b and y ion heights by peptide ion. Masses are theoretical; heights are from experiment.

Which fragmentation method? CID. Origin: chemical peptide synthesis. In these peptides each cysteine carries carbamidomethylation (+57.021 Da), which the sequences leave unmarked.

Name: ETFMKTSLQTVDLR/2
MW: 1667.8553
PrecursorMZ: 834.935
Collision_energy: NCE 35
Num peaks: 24
288.203 586 y2
378.166 86 b3
403.230 86 y3
466.264 17 y8++
502.298 52 y4
509.206 69 b4
580.835 52 y10++
603.346 190 y5
637.301 52 b5
646.356 138 y11++
719.890 327 y12++
731.405 241 y6
738.349 103 b6
770.414 207 y13++
844.489 138 y7
931.521 465 y8
938.465 69 b8
1032.568 999 y9
1066.524 52 b9
1160.663 224 y10
1167.571 34 b10
1266.640 86 b11
1291.704 52 y11
1381.667 482 b12

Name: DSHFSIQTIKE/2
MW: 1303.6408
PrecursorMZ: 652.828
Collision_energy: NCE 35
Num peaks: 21
276.155 280 y2
340.125 180 b3
389.239 60 y3
458.712 80 b8++
487.194 190 b4
490.287 140 y4
515.254 20 b9++
551.798 999 y9++
574.226 90 b5
579.301 60 b10++
595.314 519 y10++
618.346 140 y5
687.310 90 b6
731.430 90 y6
815.368 180 b7
818.462 480 y7
916.416 150 b8
965.530 480 y8
1029.500 450 b9
1102.589 10 y9
1157.595 20 b10

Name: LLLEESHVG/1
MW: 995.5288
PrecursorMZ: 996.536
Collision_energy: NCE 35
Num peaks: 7
399.199 20 y4
528.241 10 y5
657.284 20 y6
685.377 10 b6
770.368 30 y7
822.436 280 b7
921.504 999 b8

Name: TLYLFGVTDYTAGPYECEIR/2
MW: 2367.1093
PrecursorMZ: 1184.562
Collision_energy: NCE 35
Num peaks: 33
378.202 10 b3
417.246 21 y3
491.286 31 b4
577.276 82 y4
638.355 51 b5
695.376 31 b6
706.319 41 y5
794.445 155 b7
865.888 21 y15++
869.382 21 y6
895.492 62 b8
939.422 72 y16++
966.435 371 y7
995.964 134 y17++
1010.519 82 b9
1023.456 999 y8
1077.496 144 y18++
1094.494 371 y9
1134.038 10 y19++
1173.583 93 b10
1195.541 278 y10
1274.630 165 b11
1345.667 258 b12
1358.604 185 y11
1402.689 134 b13
1473.631 278 y12
1574.679 659 y13
1662.805 41 b15
1673.748 72 y14
1730.769 258 y15
1791.848 72 b16
1877.837 72 y16
1951.878 21 b17

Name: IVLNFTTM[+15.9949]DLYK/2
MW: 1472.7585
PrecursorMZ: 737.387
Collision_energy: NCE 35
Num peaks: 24
213.160 50 b2
310.176 90 y2
326.244 70 b3
423.260 70 y3
440.287 70 b4
517.747 20 y8++
538.287 150 y4
574.768 60 y9++
587.355 170 b5
631.310 999 y10++
680.844 90 y11++
685.323 120 y5
688.403 50 b6
786.370 270 y6
789.451 20 b7
887.418 669 y7
936.486 60 b8
1034.486 460 y8
1051.513 50 b9
1148.529 460 y9
1164.597 100 b10
1261.613 360 y10
1327.660 100 b11
1360.682 10 y11

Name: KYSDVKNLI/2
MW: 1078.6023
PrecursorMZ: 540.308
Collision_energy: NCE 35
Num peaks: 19
245.186 172 y2
247.616 172 b4++
292.166 224 b2
359.229 86 y3
361.198 34 b6++
379.198 69 b3
418.219 103 b7++
474.761 930 b8++
476.261 138 y8++
487.324 310 y4
494.225 758 b4
586.392 706 y5
593.293 792 b5
701.419 138 y6
721.388 758 b6
788.451 740 y7
835.431 121 b7
948.515 86 b8
951.515 999 y8

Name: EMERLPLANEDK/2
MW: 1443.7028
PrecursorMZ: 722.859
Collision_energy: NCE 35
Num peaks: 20
262.140 500 y2
391.182 71 y3
505.225 428 y4
528.296 571 y9++
546.234 357 b4
576.262 714 y5
592.817 214 y10++
658.337 999 y11++
659.318 642 b5
689.346 71 y6
756.371 71 b6
786.399 999 y7
869.455 714 b7
899.483 285 y8
940.492 856 b8
1054.535 428 b9
1055.584 285 y9
1183.578 928 b10
1184.627 500 y10
1298.604 856 b11

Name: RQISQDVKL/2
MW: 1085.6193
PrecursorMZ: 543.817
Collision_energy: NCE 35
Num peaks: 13
243.145 30 b4++
260.197 160 y2
359.265 390 y3
364.688 20 b6++
398.251 60 b3
474.292 10 y4
478.270 20 b8++
485.283 30 b4
613.342 50 b5
689.383 10 y6
728.369 999 b6
827.437 799 b7
955.532 20 b8